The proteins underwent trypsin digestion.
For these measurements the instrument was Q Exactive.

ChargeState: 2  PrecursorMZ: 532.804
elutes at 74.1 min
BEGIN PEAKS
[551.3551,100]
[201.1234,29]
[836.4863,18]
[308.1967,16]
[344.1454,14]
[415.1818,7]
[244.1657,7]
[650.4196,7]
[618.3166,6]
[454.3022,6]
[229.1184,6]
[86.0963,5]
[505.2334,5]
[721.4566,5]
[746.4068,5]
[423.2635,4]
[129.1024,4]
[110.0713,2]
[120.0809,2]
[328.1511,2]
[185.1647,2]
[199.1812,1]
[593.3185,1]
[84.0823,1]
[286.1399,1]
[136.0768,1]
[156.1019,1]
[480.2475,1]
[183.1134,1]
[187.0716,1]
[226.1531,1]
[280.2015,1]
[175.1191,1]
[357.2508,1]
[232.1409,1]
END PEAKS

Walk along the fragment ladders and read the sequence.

The 2+ precursor at m/z 532.804 corresponds to a neutral mass of 1063.593 Da.

y ions in order from the C-terminus, measured from water plus a proton (19.018):
y2 244.1657: +225.1479 = a gap (could be K + P, in either order)
y3 357.2508: +113.0851 = L/I
y4 454.3022: +97.0514 = P
y5 551.3551: +97.0529 = P
y6 650.4196: +99.0645 = V
y7 721.4566: +71.0370 = A
y8 836.4863: +115.0297 = D
From the last y ion to the whole peptide (MH+): 228.11 = a gap (could be D + L/I, or E + V, in either order)

b series from the N-terminal end, starting value H+ (1.007):
b2 229.1184: +228.1111 = a gap (could be D + L/I, or E + V, or M + P, in either order)
b3 344.1454: +115.0270 = D
b4 415.1818: +71.0364 = A

Combined: {228.1111}DAVPPL{225.1479}. These steps give only the mass of each gap. L is written for L/I.

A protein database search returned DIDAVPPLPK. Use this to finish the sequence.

The gap of 228.1111 is DI, calculated 228.111.
The gap of 225.1479 is PK, calculated 225.148.
The peptide's calculated mass is 1063.591 Da.

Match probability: 99%
Marked peaks:
- y2, 244.1657
- y3, 357.2508
- y4, 454.3022
- y5, 551.3551
- y6, 650.4196
- y7, 721.4566
- y8, 836.4863
- b2, 229.1184
- b3, 344.1454
- b4, 415.1818
- y1-H2O, 129.1024
- y2-H2O, 226.1531
- a2, 201.1234
- internal-DA, 187.0716
- internal-DAV, 286.1399
- internal-PPL, 308.1967
- Imm-L/I, 86.0963